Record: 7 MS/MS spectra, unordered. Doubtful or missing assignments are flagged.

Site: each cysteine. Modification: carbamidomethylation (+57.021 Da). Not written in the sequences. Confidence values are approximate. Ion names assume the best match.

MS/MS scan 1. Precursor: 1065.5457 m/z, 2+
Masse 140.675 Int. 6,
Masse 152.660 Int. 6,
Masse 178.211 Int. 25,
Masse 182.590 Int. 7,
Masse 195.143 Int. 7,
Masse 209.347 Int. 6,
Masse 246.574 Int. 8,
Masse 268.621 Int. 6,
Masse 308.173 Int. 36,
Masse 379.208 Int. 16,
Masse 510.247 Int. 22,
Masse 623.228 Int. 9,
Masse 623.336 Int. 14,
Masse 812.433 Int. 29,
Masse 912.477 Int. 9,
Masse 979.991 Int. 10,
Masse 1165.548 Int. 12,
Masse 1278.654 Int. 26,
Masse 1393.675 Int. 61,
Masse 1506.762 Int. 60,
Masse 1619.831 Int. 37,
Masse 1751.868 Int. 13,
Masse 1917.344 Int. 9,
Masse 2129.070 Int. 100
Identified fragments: 812.43 is y7; 1165.55 is y10; 1278.65 is y11; 1393.68 is y12; 1506.76 is y13; 1619.83 is y14; 979.99 is y17^2; 308.17 is b3; 379.21 is b4; 510.25 is b5; 623.34 is b6
Assignment: VAHAMLLDLTHDNPSPLER isolated at M+1 (secure, 99%)

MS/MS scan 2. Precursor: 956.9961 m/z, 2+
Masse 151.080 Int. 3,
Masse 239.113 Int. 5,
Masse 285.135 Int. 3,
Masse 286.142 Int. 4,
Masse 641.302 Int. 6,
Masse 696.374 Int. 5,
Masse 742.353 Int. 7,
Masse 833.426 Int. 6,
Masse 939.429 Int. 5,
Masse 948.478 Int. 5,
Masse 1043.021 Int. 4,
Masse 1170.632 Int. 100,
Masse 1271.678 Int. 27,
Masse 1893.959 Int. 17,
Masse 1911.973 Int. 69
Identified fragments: 1170.63 is y11; 1271.68 is y12; 286.14 is b3; 641.30 is b6; 742.35 is b7; 833.43 is y16-H2O^2; 1911.97 is precursor; 239.11 is int(HT); 285.14 is int(FH)
Assignment: VEGAFHTPLMAQAEAALR isolated at M+1 (uncertain, 60%)

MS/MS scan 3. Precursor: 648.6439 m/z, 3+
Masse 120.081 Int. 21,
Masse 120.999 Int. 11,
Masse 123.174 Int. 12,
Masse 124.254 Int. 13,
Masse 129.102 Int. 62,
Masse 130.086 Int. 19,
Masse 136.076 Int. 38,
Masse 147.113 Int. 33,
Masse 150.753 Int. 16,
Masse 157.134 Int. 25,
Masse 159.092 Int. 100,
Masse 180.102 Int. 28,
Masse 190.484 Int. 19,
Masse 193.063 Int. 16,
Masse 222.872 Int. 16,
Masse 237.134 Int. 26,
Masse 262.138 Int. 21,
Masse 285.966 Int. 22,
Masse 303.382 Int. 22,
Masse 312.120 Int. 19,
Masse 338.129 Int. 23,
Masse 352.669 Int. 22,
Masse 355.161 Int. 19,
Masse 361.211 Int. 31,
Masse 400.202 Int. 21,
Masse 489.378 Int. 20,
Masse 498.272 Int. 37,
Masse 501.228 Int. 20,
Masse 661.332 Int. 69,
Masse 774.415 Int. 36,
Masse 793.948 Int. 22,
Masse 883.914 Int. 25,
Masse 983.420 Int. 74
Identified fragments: 147.11 is y1; 262.14 is y2; 361.21 is y3; 498.27 is y4; 661.33 is y5; 774.42 is y6; 983.42 is b8; 129.10 is y1-H2O; 130.09 is y1-NH3; 237.13 is int(HV); 136.08 is immonium Y; 159.09 is immonium W
Assignment: IM[+15.9949]DHIQNDWLYHVDK isolated at M+1 (probable, 95%)

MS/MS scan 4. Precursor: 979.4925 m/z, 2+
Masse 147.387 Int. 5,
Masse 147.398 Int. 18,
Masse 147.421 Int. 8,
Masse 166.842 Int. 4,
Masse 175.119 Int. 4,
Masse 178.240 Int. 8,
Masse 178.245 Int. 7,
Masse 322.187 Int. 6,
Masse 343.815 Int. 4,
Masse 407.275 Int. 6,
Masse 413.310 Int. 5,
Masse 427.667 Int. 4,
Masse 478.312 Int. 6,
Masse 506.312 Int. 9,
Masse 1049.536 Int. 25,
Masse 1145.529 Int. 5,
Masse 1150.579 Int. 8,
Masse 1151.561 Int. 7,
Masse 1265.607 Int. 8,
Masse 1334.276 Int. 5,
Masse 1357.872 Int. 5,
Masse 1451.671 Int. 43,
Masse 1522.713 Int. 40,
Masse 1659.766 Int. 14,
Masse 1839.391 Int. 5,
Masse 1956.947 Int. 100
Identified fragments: 175.12 is y1; 1049.54 is y9; 1150.58 is y10; 1265.61 is y11; 1451.67 is y13; 1522.71 is y14; 1659.77 is y15; 506.31 is b5; 478.31 is a5; 322.19 is int(ALH)
Assignment: LALHAADDTPYQSLSAQR isolated at M+1 (probable, 90%)

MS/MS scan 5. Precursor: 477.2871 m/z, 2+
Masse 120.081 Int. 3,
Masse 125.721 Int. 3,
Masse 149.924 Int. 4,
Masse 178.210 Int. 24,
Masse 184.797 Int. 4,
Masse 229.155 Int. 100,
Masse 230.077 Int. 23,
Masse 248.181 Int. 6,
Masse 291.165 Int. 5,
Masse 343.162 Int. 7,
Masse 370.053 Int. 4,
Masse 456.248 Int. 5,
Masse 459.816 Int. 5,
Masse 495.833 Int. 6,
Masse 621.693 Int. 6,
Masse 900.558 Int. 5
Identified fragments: 229.16 is y2; 230.08 is b2; 343.16 is b3; 456.25 is b4
Assignment: NN[+0.9840]LLIGVPI (uncertain, 50%); N[+0.9840]NLLIGVPI (uncertain, 45%)
The doubt is over which residue is modified.

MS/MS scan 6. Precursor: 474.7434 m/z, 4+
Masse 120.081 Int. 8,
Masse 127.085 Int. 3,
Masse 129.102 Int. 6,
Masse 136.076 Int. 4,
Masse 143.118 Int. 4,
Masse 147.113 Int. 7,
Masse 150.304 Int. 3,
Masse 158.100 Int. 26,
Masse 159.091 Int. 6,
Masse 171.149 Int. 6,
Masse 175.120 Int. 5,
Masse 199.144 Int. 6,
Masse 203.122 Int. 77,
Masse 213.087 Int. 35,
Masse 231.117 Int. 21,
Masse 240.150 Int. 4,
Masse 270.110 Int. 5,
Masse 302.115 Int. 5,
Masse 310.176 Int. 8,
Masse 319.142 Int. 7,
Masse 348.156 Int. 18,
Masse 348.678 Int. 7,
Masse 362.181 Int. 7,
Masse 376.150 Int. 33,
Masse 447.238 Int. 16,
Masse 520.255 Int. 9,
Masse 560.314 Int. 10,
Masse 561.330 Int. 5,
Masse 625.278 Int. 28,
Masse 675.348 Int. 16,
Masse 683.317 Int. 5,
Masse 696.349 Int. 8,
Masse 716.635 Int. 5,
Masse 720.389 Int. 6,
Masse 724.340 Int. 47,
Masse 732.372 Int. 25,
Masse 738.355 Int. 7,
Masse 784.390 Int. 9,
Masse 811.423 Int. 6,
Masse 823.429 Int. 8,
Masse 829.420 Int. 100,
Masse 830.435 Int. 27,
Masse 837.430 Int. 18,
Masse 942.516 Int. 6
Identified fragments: 147.11 is y1; 310.18 is y2; 447.24 is y3; 560.31 is y4; 675.35 is y5; 732.37 is y6; 829.42 is y7; 942.52 is y8; 231.12 is b2; 129.10 is y1-H2O; 203.12 is a2; 171.15 is int(VV-CO); 199.14 is int(VV); 270.11 is int(PGN[+0.9840]); 520.26 is int(PGN[+0.9840]LH); 683.32 is int(PGN[+0.9840]LHY); 136.08 is immonium Y
Assignment: MVVAMEHGVIPGN[+0.9840]LHYK (secure, 98%)

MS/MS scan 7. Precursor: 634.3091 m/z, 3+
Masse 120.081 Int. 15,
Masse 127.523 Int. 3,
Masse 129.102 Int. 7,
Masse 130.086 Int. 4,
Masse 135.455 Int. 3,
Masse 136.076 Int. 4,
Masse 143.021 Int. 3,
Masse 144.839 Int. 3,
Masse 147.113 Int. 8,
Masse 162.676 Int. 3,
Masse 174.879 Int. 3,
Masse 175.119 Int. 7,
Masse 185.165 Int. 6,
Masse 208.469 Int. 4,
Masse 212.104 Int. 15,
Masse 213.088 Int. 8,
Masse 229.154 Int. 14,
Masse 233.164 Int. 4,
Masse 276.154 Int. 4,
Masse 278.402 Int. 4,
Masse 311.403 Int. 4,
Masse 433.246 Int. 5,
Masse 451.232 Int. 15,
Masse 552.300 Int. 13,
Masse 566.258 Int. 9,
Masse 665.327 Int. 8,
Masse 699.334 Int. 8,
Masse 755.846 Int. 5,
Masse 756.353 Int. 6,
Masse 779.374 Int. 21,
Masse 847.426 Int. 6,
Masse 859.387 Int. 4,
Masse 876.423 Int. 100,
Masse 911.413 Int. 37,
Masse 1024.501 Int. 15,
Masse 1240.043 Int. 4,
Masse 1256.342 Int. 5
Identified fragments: 175.12 is y1; 451.23 is y3; 566.26 is y4; 665.33 is y5; 779.37 is y6; 876.42 is y7; 552.30 is b5; 699.33 is b6; 911.41 is b8; 1024.50 is b9; 185.17 is a2; 212.10 is int(PN); 213.09 is int(PD); 120.08 is immonium F
Assignment: IVAHMM[+15.9949]PDLPNVDFER isolated at M+1 (probable, 95%)

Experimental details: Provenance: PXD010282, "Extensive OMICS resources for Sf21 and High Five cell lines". Species listed for the study: Spodoptera frugiperda and Trichoplusia ni. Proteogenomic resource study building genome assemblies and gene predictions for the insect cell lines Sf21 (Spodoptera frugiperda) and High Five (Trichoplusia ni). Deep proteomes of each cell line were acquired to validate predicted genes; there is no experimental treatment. Protease used: trypsin. Multiply charged fragments may be listed at their singly charged m/z, since the data were charge-deconvoluted.